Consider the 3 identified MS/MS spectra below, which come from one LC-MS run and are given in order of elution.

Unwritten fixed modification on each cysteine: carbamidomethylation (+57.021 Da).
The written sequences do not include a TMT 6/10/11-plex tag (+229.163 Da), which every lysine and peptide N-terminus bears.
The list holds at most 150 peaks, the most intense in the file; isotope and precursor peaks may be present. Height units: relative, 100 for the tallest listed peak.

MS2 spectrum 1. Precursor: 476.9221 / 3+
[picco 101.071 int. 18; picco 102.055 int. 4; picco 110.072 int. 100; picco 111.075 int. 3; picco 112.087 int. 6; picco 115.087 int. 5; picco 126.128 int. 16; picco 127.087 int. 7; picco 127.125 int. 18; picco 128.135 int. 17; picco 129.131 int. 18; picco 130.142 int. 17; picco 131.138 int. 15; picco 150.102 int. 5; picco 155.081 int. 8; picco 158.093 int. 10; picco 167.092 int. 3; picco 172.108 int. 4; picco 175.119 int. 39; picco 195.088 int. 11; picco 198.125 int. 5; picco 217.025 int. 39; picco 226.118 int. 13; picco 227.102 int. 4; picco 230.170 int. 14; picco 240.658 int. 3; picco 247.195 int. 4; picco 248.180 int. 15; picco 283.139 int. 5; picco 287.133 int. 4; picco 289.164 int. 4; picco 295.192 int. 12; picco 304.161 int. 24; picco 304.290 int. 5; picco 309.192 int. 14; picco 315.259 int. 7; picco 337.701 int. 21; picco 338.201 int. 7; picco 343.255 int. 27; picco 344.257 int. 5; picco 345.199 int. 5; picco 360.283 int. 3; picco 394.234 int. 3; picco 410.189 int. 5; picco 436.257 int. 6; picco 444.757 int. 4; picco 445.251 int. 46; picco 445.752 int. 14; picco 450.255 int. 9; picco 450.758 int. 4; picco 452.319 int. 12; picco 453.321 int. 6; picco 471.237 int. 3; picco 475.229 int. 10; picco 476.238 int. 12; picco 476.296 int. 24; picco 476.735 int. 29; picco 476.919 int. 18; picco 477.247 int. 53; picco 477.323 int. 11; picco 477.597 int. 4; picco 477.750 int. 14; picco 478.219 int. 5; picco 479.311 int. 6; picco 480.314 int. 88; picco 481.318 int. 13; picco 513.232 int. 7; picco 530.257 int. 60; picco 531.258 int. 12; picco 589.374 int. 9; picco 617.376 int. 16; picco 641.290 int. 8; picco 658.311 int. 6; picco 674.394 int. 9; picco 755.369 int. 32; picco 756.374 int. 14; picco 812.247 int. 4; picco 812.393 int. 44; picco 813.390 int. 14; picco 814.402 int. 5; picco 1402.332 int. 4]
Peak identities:
| m/z | ion |
|---|---|
| 110.072 | imm. H |
| 480.314 | b_2 |
| 530.257 | y_4 |
| 812.393 | y_7 |
| 175.119 | y_1 |
| 755.369 | y_6 |
| 343.255 | b_1 |
| 304.161 | y_2 |
| 337.701 | b_4²⁺ |
| 129.131 | tag reporter |
| 127.125 | tag reporter |
| 101.071 | imm. Q |
| 130.142 | tag reporter |
| 128.135 | tag reporter |
| 126.128 | tag reporter |
| 617.376 | b_3 |
| 131.138 | tag reporter |
| 230.170 | whole tag |
| 309.192 | b_3²⁺ |
| 756.374 | y_6 iso1 |
| 813.390 | y_7 iso1 |
| 481.318 | b_2 iso1 |
| 226.118 | internal-PQ |
| 452.319 | a_2 |
| 531.258 | y_4 iso1 |
| 195.088 | internal-HG |
| 158.093 | y_1-NH3 |
| 475.229 | y_8²⁺ |
| 450.255 | b_6²⁺ |
| 589.374 | a_3 |
| 674.394 | b_4 |
| 641.290 | y_5-NH3 |
| 155.081 | internal-GP |
| 315.259 | a_1 |
| 338.201 | b_4²⁺ iso1 |
| 127.087 | internal-GP-CO |
| 513.232 | y_4-NH3 |
| 112.087 | imm. R-NH3 |
| 658.311 | y_5 |
| 453.321 | a_2 iso1 |
| 283.139 | internal-GPQ |
| 344.257 | b_1 iso1 |
| 198.125 | internal-PQ-CO |
| 102.055 | imm. E |
| 227.102 | internal-PE |
| 287.133 | y_2-NH3 |
| 450.758 | b_6²⁺ iso1 |
| 240.658 | b_2²⁺ |
| 167.092 | internal-HG-CO |
| 111.075 | imm. H iso1 |
Leading candidate: LHHGPQPEER [confident, 99%]
Taxon: Rattus norvegicus; Stretches of unproven order: P7-E8

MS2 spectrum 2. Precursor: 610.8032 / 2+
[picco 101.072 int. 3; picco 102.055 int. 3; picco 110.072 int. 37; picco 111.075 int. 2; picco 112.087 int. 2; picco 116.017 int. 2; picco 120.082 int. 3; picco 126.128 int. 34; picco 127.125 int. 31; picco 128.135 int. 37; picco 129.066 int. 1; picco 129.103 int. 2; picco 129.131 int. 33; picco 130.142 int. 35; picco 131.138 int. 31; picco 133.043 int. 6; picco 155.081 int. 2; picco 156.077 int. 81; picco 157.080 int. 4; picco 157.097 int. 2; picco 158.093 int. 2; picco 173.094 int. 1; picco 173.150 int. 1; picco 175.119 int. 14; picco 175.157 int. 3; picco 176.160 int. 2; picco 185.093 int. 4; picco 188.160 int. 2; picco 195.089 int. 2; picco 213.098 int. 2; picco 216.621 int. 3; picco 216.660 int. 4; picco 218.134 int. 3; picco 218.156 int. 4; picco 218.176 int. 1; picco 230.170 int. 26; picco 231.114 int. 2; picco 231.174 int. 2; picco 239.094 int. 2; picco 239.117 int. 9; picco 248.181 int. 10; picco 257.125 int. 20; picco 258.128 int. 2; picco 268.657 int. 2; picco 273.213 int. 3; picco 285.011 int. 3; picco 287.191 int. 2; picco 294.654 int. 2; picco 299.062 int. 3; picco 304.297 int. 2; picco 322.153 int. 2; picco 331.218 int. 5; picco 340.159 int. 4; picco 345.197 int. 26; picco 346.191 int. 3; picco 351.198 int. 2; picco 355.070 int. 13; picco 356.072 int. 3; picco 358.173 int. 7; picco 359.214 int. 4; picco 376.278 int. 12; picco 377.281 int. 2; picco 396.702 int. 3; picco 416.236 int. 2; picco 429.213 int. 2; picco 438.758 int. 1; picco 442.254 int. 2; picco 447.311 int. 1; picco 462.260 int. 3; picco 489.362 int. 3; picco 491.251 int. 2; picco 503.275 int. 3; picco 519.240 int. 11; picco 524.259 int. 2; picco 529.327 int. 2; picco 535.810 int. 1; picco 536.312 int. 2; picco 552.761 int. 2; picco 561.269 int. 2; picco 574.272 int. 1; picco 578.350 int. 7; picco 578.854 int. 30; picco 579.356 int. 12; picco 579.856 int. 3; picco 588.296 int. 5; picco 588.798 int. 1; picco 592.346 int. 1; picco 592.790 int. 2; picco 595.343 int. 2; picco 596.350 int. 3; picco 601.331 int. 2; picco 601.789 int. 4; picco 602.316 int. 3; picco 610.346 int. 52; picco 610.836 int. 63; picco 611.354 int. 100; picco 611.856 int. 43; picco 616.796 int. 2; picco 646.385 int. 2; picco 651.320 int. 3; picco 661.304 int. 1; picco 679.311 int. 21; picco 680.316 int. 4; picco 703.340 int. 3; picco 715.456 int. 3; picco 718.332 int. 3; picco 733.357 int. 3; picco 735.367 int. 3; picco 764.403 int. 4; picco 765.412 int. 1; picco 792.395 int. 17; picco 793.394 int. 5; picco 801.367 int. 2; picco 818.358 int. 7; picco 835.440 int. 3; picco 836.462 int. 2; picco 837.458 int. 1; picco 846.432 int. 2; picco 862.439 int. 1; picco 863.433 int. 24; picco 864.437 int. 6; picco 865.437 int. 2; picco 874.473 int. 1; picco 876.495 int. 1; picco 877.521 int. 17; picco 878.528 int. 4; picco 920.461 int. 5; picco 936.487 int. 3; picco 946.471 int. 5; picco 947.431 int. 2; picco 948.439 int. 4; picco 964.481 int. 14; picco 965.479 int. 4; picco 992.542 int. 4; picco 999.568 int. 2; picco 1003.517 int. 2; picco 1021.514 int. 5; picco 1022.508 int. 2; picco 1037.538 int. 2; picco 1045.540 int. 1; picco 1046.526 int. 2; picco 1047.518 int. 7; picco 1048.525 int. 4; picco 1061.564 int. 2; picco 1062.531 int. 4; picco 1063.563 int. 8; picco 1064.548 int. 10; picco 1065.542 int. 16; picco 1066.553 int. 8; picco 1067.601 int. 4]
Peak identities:
| m/z | ion |
|---|---|
| 156.077 | y_1 |
| 128.135 | tag reporter |
| 110.072 | imm. H |
| 130.142 | tag reporter |
| 126.128 | tag reporter |
| 129.131 | tag reporter |
| 131.138 | tag reporter |
| 127.125 | tag reporter |
| 230.170 | whole tag |
| 863.433 | b_6 |
| 679.311 | b_4 |
| 257.125 | y_2 |
| 792.395 | b_5 |
| 964.481 | b_7 |
| 239.117 | y_2-H2O |
| 1047.518 | b_8-H2O |
| 358.173 | y_3 |
| 864.437 | b_6 iso1 |
| 133.043 | imm. C(cam) |
| 946.471 | b_7-H2O |
| 793.394 | b_5 iso1 |
| 331.218 | b_1 |
| 764.403 | a_5 |
| 680.316 | b_4 iso1 |
| 965.479 | b_7 iso1 |
| 1048.525 | b_8-H2O iso1 |
| 340.159 | y_3-H2O |
| 157.080 | y_1 iso1 |
| 835.440 | a_6 |
| 651.320 | a_4 |
| 936.487 | a_7 |
| 462.260 | b_2 |
| 231.174 | whole tag iso1 |
| 155.081 | internal-AT-H2O |
| 429.213 | y_4 |
| 111.075 | imm. H iso1 |
| 865.437 | b_6 iso2 |
| 258.128 | y_2 iso1 |
| 173.094 | internal-AT |
| 661.304 | b_4-H2O |
| 765.412 | a_5 iso1 |
Leading candidate: TMGCLATTH [confident, 99%]
Taxon: Rattus norvegicus; Stretches of unproven order: G3-C4

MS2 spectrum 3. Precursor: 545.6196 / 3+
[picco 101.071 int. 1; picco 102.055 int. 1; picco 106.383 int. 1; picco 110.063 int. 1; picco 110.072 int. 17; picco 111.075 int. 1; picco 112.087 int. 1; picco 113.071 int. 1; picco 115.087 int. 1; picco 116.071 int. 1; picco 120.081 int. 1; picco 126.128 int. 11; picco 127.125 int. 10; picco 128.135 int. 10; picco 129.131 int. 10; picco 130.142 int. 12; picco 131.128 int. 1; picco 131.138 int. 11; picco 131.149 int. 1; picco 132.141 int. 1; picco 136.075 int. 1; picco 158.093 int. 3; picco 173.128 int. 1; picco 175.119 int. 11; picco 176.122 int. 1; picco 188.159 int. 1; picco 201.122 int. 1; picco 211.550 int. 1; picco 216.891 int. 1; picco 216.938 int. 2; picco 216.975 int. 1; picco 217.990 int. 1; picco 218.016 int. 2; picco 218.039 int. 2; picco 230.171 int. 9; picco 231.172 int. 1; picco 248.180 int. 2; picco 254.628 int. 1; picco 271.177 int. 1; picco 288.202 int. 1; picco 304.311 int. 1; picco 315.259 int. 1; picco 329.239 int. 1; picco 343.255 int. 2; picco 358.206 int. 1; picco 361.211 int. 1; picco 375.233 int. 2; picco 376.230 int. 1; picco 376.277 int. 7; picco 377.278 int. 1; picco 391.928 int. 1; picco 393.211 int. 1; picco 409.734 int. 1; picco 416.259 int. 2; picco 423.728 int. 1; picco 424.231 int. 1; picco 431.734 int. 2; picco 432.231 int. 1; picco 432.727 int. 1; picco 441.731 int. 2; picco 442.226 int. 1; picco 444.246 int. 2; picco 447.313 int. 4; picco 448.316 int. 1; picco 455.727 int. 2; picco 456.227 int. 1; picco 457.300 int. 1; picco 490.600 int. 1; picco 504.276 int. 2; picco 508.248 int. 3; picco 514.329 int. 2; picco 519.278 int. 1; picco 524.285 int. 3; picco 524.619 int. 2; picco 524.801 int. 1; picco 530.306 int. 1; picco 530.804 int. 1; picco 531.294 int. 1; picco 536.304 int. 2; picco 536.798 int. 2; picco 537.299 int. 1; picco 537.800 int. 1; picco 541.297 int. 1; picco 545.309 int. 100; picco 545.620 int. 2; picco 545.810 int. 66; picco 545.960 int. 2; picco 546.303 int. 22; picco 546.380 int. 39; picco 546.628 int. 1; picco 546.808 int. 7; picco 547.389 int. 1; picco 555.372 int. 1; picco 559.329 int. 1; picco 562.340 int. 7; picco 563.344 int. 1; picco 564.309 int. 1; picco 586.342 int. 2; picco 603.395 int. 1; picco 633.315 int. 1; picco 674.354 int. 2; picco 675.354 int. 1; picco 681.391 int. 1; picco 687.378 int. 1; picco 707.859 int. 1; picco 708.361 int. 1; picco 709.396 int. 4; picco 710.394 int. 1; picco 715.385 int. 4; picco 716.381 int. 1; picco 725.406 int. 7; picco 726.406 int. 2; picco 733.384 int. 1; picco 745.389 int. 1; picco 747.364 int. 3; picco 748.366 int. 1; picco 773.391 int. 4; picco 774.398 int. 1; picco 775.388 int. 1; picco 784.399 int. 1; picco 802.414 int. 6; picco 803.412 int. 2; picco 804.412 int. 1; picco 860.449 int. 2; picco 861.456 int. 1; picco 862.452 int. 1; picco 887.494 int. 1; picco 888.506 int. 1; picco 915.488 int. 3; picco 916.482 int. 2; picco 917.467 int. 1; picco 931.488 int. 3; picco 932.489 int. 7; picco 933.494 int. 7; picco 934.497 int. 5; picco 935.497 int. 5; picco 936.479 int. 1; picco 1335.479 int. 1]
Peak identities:
| m/z | ion |
|---|---|
| 110.072 | imm. H |
| 130.142 | tag reporter |
| 126.128 | tag reporter |
| 131.138 | tag reporter |
| 129.131 | tag reporter |
| 128.135 | tag reporter |
| 127.125 | tag reporter |
| 230.171 | whole tag |
| 562.340 | y_3 |
| 725.406 | y_4 |
| 376.277 | y_1 |
| 773.391 | b_5 |
| 709.396 | b_5-CH4SO |
| 447.313 | y_2 |
| 524.285 | parent-CH4SO³⁺ |
| 508.248 | b_2 |
| 915.488 | y_6-H2O |
| 726.406 | y_4 iso1 |
| 545.620 | parent³⁺ |
| 545.960 | parent³⁺ iso1 |
| 431.734 | y_5²⁺ |
| 524.619 | parent-CH4SO³⁺ iso1 |
| 444.246 | b_2-CH4SO |
| 455.727 | b_6²⁺ |
| 774.398 | b_5 iso1 |
| 136.075 | imm. Y |
| 563.344 | y_3 iso1 |
| 564.309 | y_8²⁺ |
| 710.394 | b_5-CH4SO iso1 |
| 361.211 | b_1 |
| 377.278 | y_1 iso1 |
| 132.141 | tag reporter iso1 |
| 131.149 | tag reporter |
| 231.172 | whole tag iso1 |
| 111.075 | imm. H iso1 |
| 456.227 | b_6²⁺ iso1 |
| 448.316 | y_2 iso1 |
Leading candidate: MM[Oxidation]PPAHYDAK [probable, 95%]
Stretches of unproven order: P3-A5

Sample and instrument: Derived from Rattus norvegicus. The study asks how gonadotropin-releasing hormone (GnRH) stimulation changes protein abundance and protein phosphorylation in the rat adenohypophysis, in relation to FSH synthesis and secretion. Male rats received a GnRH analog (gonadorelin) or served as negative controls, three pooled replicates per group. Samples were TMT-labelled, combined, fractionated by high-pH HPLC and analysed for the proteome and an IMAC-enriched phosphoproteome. Adenohypophysis lysed in 8 M urea, reduced, alkylated, trypsin digested, TMT labelled, high-pH reverse-phase fractionated, IMAC phosphopeptide enrichment; EASY-nLC 1200 nanoLC coupled to Q Exactive HF-X, DDA, MaxQuant. Experimental condition: material: adenohypophysis; multiplexed conditions: negative control and GnRH (gonadorelin) treated. The peptides result from digestion with trypsin. Fragmentation method: HCD.